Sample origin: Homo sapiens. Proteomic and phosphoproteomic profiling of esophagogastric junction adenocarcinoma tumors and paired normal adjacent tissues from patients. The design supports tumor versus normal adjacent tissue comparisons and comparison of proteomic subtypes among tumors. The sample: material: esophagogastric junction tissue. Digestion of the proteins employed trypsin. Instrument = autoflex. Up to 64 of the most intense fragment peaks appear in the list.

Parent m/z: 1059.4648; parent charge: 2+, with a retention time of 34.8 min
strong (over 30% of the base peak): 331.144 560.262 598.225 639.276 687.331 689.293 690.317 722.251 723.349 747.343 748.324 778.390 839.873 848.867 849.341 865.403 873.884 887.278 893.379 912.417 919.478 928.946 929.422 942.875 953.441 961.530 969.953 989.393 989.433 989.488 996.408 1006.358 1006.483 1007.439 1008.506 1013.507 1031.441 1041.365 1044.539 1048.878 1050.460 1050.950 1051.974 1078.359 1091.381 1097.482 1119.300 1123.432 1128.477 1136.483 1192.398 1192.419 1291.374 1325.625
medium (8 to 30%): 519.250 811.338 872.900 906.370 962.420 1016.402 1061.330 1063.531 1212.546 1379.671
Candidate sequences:
1. C(cam)TGHSSYITHLDWSPDNK, probability 90%
Modifications: carbamidomethylation on C1 | Molecular formula: C91H132N26O31S | Calculated mass: 2116.9273 Da | Precursor mass error: -5.8 ppm | Matched intensity: 15% | Bond coverage: 5 of 17 | Species: Homo sapiens | Observed mass: 2116.915 Da
Ion assignments:
560.262 y_5
906.370 b_8
928.946 y_16++
989.433 b_9-H2O
1007.439 b_9
1050.460 p-H2O++
1050.950 p-NH3++
1212.546 y_10
1325.625 y_11